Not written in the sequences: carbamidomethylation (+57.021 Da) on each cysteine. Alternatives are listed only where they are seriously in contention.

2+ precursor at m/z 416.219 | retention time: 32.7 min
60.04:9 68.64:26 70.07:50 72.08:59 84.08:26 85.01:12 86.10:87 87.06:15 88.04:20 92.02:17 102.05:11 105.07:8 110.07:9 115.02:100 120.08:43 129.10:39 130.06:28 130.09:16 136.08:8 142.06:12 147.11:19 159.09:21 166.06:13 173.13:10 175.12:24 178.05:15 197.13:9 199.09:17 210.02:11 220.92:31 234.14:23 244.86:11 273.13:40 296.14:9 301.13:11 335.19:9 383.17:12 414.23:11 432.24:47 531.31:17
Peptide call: NWVPTSK (99%)
PTMs: none | Elemental formula: C38H58N10O11 | Calculated monoisotopic mass: 830.4287 Da | Matched intensity: 44% | Bond coverage: 5 of 6 | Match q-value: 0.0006
Peak assignments:
ion	m/z
y(1) +K	147.11
y(2) +S	234.14
y(3) +T	335.19
y(4) +P	432.24
y(5) +V	531.31
b(2) +NW	301.13
y(1)-H2O	129.10
y(1)-NH3	130.09
y(4)-H2O	414.23
b(3)-NH3	383.17
a(1)	87.06
a(2)	273.13
imm(S)	60.04
imm(P)	70.07
imm(V)	72.08
imm(K-NH3)	84.08
imm(W)	159.09

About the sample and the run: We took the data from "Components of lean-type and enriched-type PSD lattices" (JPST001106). Recorded for this sample: organism: Rattus norvegicus. Digestion protease: trypsin. Fragmentation by HCD; spectra measured on Q Exactive.